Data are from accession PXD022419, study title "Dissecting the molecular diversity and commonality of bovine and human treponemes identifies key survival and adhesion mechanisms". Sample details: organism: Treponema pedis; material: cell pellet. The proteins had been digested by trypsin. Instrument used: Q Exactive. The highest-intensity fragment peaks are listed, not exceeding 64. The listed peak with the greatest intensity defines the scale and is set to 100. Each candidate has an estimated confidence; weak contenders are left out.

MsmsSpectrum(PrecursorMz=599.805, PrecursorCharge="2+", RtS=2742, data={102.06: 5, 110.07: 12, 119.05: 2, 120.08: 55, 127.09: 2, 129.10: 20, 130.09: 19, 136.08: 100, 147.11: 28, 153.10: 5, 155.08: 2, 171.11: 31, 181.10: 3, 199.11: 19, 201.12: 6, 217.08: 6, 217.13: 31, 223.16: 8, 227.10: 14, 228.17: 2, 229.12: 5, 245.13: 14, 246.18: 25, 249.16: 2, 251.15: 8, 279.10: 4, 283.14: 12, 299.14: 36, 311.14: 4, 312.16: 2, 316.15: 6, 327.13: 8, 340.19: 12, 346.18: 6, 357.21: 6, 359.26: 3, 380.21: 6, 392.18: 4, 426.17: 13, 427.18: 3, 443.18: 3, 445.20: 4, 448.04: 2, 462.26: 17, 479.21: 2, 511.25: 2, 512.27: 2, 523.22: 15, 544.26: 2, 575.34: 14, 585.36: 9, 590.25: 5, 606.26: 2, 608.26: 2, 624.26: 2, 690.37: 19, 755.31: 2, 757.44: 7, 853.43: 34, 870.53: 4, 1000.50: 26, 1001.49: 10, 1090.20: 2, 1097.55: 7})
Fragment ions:
m/z 147.11: y1
m/z 246.18: y2
m/z 462.26: y4
m/z 575.34: y5
m/z 690.37: y6
m/z 853.43: y7
m/z 1000.50: y8
m/z 1097.55: y9
m/z 199.11: b2
m/z 346.18: b3
m/z 129.10: y1-18
m/z 130.09: y1-17
m/z 228.17: y2-18
m/z 357.21: y3-18
m/z 181.10: b2-18
m/z 606.26: b5-18
m/z 171.11: a2
m/z 201.12: internal-IS
m/z 217.08: internal-SE
m/z 217.13: internal-PF-28
m/z 229.12: internal-DI
m/z 245.13: internal-PF
m/z 279.10: internal-YD
m/z 283.14: internal-FY-28
m/z 311.14: internal-FY
m/z 316.15: internal-DIS
m/z 392.18: internal-YDI
m/z 426.17: internal-FYD
m/z 445.20: internal-DISE
m/z 479.21: internal-YDIS
m/z 523.22: internal-PFYD
m/z 102.06: E immonium
m/z 120.08: F immonium
m/z 136.08: Y immonium
Likeliest peptide: TPFYDISEVK, probability 0.99
Monoisotopic mass: 1197.5918 Da; Backbone bonds with an ion: 8 of 9; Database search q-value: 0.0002; Protein match: Lipoprotein (TPE_2796, S6A2D3); Residues whose order the peaks leave open: S7-E8